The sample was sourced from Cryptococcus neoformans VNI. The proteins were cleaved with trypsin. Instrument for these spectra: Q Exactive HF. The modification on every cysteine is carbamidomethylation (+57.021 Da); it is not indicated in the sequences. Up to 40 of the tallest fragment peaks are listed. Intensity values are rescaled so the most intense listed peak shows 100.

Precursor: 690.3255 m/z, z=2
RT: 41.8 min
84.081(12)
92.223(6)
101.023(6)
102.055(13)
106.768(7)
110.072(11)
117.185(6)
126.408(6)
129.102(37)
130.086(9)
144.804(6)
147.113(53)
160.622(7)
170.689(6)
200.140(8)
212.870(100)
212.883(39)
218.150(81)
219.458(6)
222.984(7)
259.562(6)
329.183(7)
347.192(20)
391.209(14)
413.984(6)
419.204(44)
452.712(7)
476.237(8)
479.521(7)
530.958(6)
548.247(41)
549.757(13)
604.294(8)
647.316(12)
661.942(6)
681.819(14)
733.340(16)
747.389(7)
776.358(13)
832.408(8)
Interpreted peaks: 147.113 is y1, 218.150 is y2, 347.192 is y3, 476.237 is y4, 604.294 is y5, 733.340 is y6, 832.408 is y7, 549.757 is y9++, 419.204 is b4, 548.247 is b5, 647.316 is b6, 776.358 is b7, 452.712 is b8++, 129.102 is y1-H2O, 130.086 is y1-NH3, 200.140 is y2-H2O, 329.183 is y3-H2O, 391.209 is a4, 681.819 is p-NH3++, 84.081 is imm. K-NH3, 102.055 is imm. E, 110.072 is imm. H
Leading candidate: (-17.03)-QGIHEVEQEEAK
Estimated probability: 99%
Chemical formula: C58H90N16O23; Calculated mass: 1378.6365 Da; Error: -0.0 ppm; Matched intensity: 65%; Cleavages seen: 9 of 11; From protein: Ribosomal protein L19 (CNAG_04448, J9VSC8)